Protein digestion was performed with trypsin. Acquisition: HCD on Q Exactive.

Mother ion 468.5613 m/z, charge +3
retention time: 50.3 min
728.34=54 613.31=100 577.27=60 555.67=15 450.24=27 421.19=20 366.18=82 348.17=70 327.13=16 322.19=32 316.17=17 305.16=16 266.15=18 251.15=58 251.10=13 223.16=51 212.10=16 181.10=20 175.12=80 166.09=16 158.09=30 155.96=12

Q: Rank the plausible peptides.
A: HIDPNVDYQFR
P(correct): 0.99

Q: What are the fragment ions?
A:
y1+ 175.12
y2+ 322.19
y3+ 450.24
y4+ 613.31
y5+ 728.34
b2+ 251.15
b3+ 366.18
b5+ 577.27
y1-NH3+ 158.09
y2-NH3+ 305.16
b3-H2O+ 348.17
a2+ 223.16
internal-PN 212.10
internal-DPN 327.13